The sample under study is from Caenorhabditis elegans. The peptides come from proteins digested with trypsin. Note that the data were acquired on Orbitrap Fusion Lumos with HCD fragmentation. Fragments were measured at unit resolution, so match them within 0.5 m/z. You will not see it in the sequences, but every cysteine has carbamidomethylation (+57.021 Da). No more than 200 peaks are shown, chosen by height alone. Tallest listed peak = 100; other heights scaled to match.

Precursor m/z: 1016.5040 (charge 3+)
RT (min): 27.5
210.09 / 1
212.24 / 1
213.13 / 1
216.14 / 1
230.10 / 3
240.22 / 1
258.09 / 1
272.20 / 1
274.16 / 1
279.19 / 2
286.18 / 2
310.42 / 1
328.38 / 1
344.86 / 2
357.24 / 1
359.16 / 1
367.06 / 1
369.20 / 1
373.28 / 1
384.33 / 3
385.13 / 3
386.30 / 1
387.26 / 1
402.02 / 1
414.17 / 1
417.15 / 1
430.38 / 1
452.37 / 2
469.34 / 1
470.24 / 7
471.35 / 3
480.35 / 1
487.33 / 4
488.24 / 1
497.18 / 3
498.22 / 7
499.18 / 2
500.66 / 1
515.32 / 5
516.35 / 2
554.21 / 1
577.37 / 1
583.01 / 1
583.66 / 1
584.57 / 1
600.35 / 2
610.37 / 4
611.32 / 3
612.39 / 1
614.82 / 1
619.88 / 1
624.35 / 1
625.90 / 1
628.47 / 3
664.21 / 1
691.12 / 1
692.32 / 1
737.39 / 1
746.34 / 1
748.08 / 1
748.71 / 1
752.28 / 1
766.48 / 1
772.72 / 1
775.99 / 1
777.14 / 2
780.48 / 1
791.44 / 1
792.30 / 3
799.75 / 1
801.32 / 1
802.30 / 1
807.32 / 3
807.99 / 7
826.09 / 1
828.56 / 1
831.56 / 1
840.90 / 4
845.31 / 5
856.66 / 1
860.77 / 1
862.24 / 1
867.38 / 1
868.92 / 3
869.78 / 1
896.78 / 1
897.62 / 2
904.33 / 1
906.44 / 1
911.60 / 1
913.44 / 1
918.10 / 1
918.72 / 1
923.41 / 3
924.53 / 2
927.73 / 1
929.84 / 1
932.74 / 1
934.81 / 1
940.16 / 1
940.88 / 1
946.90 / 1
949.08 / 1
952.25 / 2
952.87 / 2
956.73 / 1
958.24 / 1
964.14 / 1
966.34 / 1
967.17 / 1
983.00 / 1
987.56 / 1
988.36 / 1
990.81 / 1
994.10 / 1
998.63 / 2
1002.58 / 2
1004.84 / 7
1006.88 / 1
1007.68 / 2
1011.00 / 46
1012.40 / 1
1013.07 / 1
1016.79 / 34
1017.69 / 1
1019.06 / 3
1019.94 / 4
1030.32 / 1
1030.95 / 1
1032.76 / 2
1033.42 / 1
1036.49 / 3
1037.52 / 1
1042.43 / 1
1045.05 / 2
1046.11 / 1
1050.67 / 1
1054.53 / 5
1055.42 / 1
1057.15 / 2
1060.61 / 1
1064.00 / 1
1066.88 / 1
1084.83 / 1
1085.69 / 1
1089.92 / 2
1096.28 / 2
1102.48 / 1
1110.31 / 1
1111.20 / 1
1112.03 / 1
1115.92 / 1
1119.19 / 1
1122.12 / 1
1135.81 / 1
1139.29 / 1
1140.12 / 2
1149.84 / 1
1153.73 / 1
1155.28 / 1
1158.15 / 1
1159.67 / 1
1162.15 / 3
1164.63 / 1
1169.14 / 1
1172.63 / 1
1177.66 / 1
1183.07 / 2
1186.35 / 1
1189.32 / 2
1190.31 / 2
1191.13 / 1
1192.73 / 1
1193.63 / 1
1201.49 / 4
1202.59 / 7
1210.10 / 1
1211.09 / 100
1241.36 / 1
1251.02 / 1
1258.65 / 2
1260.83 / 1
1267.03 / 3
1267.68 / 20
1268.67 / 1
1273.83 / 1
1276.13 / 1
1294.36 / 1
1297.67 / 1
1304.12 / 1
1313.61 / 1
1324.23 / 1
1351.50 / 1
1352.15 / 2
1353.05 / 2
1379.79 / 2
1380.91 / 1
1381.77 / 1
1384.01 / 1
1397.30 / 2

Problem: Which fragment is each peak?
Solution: y7 at 792.30; y9 at 1036.49; y16(2+) at 897.62; y18(2+) at 1019.06; y21(2+) at 1162.15; y22(2+) at 1211.09; y23(2+) at 1267.03; b2 at 230.10; b5 at 515.32; b6 at 628.47; b4-17 at 385.13; b5-18 at 497.18; b5-17 at 498.22; b6-18 at 610.37; a6 at 600.35; b4-17 M+1 at 386.30; b5-17 M+1 at 499.18; b5 M+1 at 516.35; y9 M+1 at 1037.52

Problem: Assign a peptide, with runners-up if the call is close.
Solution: QTDGIIPSQAGWNKGDSQKLMTNFGTPR (confidence 0.99)

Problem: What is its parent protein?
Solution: Protein unc-87 (unc-87, P37806), residues 232 to 259.